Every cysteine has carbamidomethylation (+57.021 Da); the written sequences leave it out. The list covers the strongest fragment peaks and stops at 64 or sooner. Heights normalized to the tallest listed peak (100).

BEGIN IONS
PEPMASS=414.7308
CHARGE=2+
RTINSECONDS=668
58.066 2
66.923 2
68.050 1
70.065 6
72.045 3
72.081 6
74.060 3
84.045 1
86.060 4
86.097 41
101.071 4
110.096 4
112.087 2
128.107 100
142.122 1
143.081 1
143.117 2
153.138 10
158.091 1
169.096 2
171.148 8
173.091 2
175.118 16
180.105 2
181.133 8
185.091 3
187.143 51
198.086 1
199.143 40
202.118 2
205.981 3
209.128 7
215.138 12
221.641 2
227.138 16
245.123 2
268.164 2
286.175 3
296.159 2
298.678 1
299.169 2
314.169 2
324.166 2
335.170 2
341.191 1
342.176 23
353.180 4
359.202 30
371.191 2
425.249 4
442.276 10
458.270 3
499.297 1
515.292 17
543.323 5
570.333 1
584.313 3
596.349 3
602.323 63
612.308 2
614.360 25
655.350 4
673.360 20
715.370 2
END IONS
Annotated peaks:
175.12: y1 +R
359.20: y3 +PS
458.27: y4 +V
515.29: y5 +G
715.37: y7 +AE
314.17: b3 +LAE
371.19: b4 +G
158.09: y1-17
245.12: y2-17
341.19: y3-18
342.18: y3-17
296.16: b3-18
353.18: b4-18
286.18: a3
70.07: P immonium
72.08: V immonium
84.05: E-18 immonium
86.10: L/I immonium
112.09: R-17 immonium
Ranked matches:
1. LAEGVPSR | 98%
Formula: C35H61N11O12; Explained intensity: 27%; Cleavages seen: 5 of 7; Observed mass: 827.447 Da

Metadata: Source species: Mus musculus. Conditions of this sample: treatment: anti-DBT antibody pull-down. Protein digestion was performed with trypsin. Acquisition details: instrument Q Exactive, fragmentation HCD.